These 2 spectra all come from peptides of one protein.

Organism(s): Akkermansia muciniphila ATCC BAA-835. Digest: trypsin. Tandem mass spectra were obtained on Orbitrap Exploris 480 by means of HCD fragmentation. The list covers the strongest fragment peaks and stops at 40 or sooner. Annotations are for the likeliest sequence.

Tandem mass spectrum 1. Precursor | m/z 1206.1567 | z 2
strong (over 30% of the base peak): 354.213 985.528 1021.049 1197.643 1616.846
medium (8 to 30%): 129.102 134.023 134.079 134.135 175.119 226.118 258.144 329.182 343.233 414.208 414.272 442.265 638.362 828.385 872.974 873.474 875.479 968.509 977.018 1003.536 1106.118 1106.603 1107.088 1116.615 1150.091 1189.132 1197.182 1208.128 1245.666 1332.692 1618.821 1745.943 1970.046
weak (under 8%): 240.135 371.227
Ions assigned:
- 175.119: y1
- 875.479: y7
- 1003.536: y8
- 1116.615: y9
- 1245.666: y10
- 1332.692: y11
- 1616.846: y14
- 872.974: y15^2
- 1970.046: y17
- 985.528: y17^2
- 1021.049: y18^2
- 1106.118: y20^2
- 258.144: b3
- 371.227: b4
- 442.265: b5
- 977.018: y17-NH3^2
- 240.135: b3-H2O
- 343.233: a4
- 414.272: a5
- 1197.643: prec-NH3^2
- 226.118: PQ internal
- 329.182: SGIA internal
- 354.213: PQK internal
- 638.362: PQKGNI internal
- 873.474: y15^2 13C
Candidate: LSGIAPQKGNISELQTQMNLIR [99%]

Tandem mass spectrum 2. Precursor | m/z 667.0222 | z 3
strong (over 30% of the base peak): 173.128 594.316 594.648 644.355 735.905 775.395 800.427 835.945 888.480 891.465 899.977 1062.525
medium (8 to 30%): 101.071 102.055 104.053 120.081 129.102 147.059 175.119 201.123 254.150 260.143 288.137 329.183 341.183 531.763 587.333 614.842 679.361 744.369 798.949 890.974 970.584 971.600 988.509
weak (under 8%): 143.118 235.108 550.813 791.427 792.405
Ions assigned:
- 175.119: y1
- 550.813: y9^2
- 614.842: y10^2
- 679.361: y11^2
- 735.905: y12^2
- 800.427: y13^2
- 835.945: y14^2
- 899.977: y15^2
- 201.123: b2
- 329.183: b3
- 791.427: y13-H2O^2
- 890.974: y15-H2O^2
- 891.465: y15-NH3^2
- 173.128: a2
- 101.071: imm(Q)
- 102.055: imm(E)
Candidate: SIQAELEQAERELAQKR [99%]

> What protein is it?
Chromosome partition protein Smc (Amuc_0706, B2UQ08).

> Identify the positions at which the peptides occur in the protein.
SIQAELEQAERELAQKR (152-168), LSGIAPQKGNISELQTQMNLIR (177-198).

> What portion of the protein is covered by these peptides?
In residues: 39 of 349, or 11%.